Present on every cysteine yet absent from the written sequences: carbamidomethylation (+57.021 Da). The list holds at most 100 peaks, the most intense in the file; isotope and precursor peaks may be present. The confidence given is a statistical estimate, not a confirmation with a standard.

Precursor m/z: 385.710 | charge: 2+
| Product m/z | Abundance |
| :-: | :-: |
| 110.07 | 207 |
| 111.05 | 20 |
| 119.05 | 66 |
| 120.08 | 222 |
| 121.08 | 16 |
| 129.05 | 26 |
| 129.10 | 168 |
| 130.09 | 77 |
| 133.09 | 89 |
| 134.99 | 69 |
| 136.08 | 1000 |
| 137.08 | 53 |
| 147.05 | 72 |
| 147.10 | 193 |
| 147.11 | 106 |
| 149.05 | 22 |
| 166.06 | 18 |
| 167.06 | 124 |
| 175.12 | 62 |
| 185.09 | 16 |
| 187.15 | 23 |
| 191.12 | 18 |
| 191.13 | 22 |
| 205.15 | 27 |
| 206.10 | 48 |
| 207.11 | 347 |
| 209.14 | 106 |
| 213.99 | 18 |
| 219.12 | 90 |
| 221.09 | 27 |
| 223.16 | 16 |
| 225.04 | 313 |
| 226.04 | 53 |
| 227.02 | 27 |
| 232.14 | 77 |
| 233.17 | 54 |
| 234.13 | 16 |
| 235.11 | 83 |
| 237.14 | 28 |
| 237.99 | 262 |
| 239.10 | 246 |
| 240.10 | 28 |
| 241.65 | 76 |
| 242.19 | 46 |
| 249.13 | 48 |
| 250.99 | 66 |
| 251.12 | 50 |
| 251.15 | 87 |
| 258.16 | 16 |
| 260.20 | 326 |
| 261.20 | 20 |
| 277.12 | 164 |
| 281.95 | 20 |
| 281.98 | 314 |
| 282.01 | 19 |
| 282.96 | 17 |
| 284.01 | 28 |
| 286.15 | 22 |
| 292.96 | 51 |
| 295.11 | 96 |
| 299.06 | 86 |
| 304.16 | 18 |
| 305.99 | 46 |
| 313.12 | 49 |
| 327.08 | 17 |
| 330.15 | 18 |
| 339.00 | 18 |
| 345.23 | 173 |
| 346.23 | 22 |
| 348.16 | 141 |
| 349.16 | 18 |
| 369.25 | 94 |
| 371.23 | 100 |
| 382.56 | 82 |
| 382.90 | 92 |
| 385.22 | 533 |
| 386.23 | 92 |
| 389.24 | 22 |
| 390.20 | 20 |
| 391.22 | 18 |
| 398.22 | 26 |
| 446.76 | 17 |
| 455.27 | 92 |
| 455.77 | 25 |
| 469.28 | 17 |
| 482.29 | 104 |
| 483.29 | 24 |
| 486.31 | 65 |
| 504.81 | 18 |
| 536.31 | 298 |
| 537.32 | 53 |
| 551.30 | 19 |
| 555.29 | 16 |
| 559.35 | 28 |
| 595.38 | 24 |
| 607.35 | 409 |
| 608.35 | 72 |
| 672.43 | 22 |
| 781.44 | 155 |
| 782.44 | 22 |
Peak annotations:
136.08 immonium Y
607.35 y5
207.11 a2
260.20 y2
536.31 y4
120.08 immonium F
129.10 y1-18
348.16 int AFE
147.11 y1
371.23 y3-18
235.11 b2
130.09 y1-17
608.35 y5+i
137.08 immonium Y+i
537.32 y4+i
242.19 y2-18
389.24 y3
390.20 int FEL
261.20 y2+i
330.15 int AFE-18
121.08 immonium F+i
Suggested sequence: YAFELK
Certainty: 0.98
Calculated monoisotopic mass: 769.4010 Da
Explained intensity: 39%
Order not shown by the fragments: none

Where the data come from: Source organism: Homo sapiens. For digestion, trypsin was used. Tandem mass spectra were obtained by HCD.